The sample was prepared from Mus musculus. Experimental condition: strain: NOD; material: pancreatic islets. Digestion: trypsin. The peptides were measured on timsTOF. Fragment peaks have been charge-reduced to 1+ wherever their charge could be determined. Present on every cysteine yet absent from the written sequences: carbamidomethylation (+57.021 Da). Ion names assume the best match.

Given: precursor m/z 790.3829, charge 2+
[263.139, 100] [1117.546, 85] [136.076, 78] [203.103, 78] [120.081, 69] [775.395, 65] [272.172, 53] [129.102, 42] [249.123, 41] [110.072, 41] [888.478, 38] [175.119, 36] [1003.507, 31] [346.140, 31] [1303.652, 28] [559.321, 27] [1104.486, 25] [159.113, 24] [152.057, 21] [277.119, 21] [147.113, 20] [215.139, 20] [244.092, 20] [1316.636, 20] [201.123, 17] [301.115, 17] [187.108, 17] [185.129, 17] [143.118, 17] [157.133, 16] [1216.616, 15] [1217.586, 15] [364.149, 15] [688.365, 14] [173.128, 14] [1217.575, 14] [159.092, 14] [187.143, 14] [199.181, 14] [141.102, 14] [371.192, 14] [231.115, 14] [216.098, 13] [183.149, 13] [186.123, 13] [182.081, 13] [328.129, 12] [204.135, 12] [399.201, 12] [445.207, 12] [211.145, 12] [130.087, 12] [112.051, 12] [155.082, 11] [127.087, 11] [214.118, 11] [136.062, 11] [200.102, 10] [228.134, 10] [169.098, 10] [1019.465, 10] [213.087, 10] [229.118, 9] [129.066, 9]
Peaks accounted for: 120.081 = immonium F, 175.119 = y1, 249.123 = a2, 272.172 = y2, 277.119 = b2, 346.140 = b3-H2O, 364.149 = b3, 445.207 = b4-H2O, 559.321 = y5, 688.365 = y6, 775.395 = y7, 888.478 = y8, 1003.507 = y9, 1117.546 = y10, 1216.616 = y11, 1303.652 = y12
Best candidate: EFSVNDLSESSIPR
Assignment confidence: almost certain
Elemental formula: C67H106N18O26
Calculated monoisotopic mass: 1578.7526 Da
Precursor mass error: -0.8 ppm
Backbone bonds with an ion: 10 of 13
Precursor neutral mass: 1578.751 Da